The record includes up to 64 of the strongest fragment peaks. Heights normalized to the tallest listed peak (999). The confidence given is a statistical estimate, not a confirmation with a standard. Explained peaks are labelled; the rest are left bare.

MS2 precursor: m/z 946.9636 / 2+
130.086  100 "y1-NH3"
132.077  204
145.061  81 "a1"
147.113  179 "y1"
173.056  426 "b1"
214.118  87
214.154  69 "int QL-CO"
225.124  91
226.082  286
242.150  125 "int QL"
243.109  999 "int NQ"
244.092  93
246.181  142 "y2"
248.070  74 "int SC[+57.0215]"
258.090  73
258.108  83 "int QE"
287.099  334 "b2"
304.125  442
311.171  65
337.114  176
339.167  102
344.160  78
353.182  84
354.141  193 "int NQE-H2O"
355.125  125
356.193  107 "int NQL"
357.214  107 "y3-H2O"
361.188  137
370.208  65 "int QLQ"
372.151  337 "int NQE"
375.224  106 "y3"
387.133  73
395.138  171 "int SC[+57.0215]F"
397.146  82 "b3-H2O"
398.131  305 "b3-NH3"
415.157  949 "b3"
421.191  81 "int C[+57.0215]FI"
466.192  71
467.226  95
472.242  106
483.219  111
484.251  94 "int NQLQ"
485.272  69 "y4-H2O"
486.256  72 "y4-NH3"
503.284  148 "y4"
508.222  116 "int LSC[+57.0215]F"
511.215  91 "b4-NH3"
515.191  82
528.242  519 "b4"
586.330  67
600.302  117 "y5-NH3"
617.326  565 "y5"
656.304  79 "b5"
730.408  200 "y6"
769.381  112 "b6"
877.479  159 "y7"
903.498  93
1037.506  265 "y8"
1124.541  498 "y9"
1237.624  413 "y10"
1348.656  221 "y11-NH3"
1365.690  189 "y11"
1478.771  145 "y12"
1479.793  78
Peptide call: [+43.0058]-ENQLQLSC[+57.0215]FINQEVK
Estimated confidence: high, 99%
Next best: none close
Mods: carbamylation on the N-terminus and carbamidomethylation on C8
Precursor mass error: +1.5 ppm
Taxon: Homo sapiens
Order taken from the database: none

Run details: Source species: Homo sapiens. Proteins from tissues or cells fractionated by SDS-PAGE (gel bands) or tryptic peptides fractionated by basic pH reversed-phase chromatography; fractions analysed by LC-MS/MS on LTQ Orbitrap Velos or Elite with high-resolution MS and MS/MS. Experimental condition: clinical group: histologically normal; time: adult; material: monocytes; extract: basic reversed-phase peptide fractionation; method: basic reversed-phase fractionation, LTQ Orbitrap Elite; fraction: 15. The protein sample was treated with trypsin for digestion. The peptide ions were fragmented by HCD.